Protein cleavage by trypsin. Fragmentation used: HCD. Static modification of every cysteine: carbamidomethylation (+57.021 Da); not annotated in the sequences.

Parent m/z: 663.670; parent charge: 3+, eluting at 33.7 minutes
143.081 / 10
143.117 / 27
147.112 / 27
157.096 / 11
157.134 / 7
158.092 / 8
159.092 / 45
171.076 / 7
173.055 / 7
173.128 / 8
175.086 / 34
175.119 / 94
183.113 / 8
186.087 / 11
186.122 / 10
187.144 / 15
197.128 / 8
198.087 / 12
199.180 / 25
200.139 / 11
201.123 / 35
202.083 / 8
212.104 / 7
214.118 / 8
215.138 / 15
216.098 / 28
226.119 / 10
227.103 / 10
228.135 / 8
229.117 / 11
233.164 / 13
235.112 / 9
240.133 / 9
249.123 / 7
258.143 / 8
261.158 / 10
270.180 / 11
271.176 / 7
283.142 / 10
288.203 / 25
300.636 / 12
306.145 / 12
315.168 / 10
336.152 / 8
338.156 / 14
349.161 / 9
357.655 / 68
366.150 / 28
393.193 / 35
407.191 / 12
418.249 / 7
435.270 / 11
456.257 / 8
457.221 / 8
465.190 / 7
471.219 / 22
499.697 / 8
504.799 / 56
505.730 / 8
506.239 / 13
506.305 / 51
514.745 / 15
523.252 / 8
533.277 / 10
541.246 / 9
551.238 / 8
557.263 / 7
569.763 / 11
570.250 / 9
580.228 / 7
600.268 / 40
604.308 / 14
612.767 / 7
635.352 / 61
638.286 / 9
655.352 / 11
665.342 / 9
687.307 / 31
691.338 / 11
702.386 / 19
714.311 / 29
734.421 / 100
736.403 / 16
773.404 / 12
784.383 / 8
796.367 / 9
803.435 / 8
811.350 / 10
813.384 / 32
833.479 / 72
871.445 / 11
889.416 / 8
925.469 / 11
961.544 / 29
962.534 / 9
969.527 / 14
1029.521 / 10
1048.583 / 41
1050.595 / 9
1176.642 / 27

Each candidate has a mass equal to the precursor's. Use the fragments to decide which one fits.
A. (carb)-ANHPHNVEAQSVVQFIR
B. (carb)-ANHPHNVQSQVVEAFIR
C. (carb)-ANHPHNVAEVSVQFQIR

Final answer: B, (carb)-ANHPHNVQSQVVEAFIR.

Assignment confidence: fairly high, 90%
Assignments: {"158.092": "y1-NH3+", "175.119": "y1+", "186.122": "int(NV-CO)", "198.087": "int(QS-H2O)", "200.139": "int(VQ-CO)", "201.123": "int(VE-CO)", "214.118": "int(NV)", "216.098": "int(QS)", "228.135": "int(VQ)", "229.117": "int(VE)", "233.164": "int(FI-CO)", "261.158": "int(FI)", "271.176": "y2-NH3+", "288.203": "y2+", "300.636": "b5++", "315.168": "int(VQS)", "338.156": "a3+", "349.161": "int(NHP)", "357.655": "b6++", "366.150": "b3+", "407.191": "b7++", "418.249": "y3-NH3+", "435.270": "y3+", "471.219": "b8++", "505.730": "b9-H2O++", "506.305": "y4+", "514.745": "b9++", "569.763": "b10-H2O++", "570.250": "b10-NH3++", "600.268": "b5+", "635.352": "y5+", "714.311": "b6+", "734.421": "y6+", "803.435": "y14-H2O++", "813.384": "b7+", "833.479": "y7+", "961.544": "y8+", "1048.583": "y9+", "1176.642": "y10+"}